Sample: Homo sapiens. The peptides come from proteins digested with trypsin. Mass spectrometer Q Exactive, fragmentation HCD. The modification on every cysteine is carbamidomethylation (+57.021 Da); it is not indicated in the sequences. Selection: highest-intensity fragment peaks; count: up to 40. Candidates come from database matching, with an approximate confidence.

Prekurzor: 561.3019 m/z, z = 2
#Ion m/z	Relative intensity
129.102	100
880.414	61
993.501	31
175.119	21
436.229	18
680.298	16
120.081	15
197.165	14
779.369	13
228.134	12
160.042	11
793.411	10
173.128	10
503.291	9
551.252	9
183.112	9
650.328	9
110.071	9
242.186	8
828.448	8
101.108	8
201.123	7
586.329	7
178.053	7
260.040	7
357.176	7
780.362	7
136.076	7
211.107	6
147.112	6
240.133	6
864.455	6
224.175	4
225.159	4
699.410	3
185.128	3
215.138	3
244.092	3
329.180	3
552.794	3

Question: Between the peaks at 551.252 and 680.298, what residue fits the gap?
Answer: It works out to 129.046, which fits glutamate (E) (residue mass 129.043).

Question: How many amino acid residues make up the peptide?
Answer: The peptide is 9 residues long.

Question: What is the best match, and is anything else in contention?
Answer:
1) KLTVEDFNR | 99%

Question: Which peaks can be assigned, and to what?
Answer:
101.108	a1
120.081	Imm-F
173.128	internal-TV-CO
175.119	y1
183.112	internal-TV-H2O
201.123	internal-TV
215.138	internal-LT
224.175	b2-H2O
225.159	b2-NH3
242.186	b2
436.229	y3
551.252	y4
680.298	y5
779.369	y6
880.414	y7
993.501	y8

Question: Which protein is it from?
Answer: TAF6-like RNA polymerase II p300/CBP-associated factor-associated factor 65 kDa subunit 6L (TAF6L, Q9Y6J9), residues 62 to 70.